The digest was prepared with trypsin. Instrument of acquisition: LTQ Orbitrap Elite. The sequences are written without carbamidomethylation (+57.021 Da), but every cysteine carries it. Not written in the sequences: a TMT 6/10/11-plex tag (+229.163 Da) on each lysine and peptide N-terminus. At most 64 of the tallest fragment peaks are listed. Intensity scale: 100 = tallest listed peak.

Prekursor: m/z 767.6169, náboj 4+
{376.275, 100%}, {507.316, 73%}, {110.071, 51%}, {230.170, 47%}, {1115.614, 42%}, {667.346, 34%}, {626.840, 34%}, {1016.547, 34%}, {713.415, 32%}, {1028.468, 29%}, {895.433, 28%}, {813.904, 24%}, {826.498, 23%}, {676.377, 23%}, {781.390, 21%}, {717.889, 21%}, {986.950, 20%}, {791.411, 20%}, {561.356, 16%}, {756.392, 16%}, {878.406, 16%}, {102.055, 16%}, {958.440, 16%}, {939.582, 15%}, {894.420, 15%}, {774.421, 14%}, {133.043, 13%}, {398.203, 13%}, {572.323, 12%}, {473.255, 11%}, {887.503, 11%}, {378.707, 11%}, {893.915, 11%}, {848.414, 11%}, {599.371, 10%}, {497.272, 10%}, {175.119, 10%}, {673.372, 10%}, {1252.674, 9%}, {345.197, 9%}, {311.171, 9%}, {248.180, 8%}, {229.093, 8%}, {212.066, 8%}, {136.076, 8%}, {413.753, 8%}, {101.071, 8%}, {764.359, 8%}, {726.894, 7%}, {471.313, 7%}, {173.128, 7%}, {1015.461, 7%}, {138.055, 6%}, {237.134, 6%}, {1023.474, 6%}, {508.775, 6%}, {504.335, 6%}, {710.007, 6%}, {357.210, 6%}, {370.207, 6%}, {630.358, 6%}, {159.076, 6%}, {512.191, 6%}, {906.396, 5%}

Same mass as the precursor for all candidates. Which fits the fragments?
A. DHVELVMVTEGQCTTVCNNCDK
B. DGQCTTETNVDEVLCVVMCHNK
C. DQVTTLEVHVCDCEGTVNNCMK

The answer is DQVTTLEVHVCDCEGTVNNCMK, option C. Per candidate, the matched b and y ions number 2 for A, 2 for B and 21 for C.

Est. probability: 0.99
Peaks accounted for: 376.28 y1, 507.32 y2, 110.07 imm. H, 230.17 cleaved tag, 1115.61 b8, 667.35 y3, 626.84 b9++, 1016.55 b7, 1028.47 b16-H2O++, 895.43 y5, 813.90 b12++, 676.38 b10++, 781.39 y4, 986.95 b15++, 756.39 b11++, 878.41 y5-NH3, 102.06 imm. E, 958.44 b14++, 894.42 b13++ iso1, 774.42 b5, 133.04 imm. C(cam), 572.32 b3, 473.26 b2, 887.50 b6, 893.92 b13++, 673.37 b4, 1252.67 b9, 345.20 b1, 229.09 internal NN, 101.07 imm. Q, 764.36 y4-NH3, 237.13 internal VH, 159.08 internal GT, 512.19 internal HVCD